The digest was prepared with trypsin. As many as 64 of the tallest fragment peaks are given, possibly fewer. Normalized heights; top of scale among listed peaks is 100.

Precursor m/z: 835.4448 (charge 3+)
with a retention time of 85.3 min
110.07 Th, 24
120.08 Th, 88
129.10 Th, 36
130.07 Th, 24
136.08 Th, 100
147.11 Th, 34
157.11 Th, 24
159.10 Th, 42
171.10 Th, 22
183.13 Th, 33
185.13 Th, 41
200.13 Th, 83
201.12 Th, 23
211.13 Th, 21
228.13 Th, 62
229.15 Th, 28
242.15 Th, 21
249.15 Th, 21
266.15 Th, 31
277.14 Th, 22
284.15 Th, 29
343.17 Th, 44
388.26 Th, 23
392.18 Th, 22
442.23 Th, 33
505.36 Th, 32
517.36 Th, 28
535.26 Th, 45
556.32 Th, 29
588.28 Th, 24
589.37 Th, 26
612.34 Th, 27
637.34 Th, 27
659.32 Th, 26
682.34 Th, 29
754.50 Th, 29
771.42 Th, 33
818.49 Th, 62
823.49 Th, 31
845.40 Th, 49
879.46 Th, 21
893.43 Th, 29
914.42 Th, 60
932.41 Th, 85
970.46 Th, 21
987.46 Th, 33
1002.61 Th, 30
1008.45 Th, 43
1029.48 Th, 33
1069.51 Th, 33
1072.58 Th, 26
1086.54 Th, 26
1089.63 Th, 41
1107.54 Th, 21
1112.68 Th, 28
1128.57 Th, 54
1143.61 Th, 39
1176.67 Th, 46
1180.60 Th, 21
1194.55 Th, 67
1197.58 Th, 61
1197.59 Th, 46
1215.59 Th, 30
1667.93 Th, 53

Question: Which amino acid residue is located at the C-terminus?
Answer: K, that is, lysine.

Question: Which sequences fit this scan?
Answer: PSHNVFYSPVSISSALAM(ox)VLLGAK (confident, 99%)

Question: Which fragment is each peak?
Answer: 110.07 Imm-H | 120.08 Imm-F | 136.08 Imm-Y | 147.11 y1 | 201.12 y2-17 | 388.26 y4 | 535.26 b5 | 682.34 b6 | 818.49 y8 | 845.40 b7 | 879.46 b17(2+) | 914.42 b8-18 | 932.41 b8 | 1002.61 y10 | 1029.48 b9 | 1089.63 y11 | 1112.68 y12-64 | 1176.67 y12 | 1197.58 b11-18 | 1215.59 b11

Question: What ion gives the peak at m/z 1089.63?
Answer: The ion at m/z 1089.63 is y11, corresponding to the last 11 residues (SALAMVLLGAK), charge 1+.

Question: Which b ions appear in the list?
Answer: b5, b6, b7, b8, b9, b11 and b17.

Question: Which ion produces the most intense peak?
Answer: Identity of m/z 136.08: Imm-Y - the immonium ion of tyrosine.

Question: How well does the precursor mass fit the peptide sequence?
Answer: The calculated m/z equals 835.4454; accordingly, the error equals -0.8 ppm.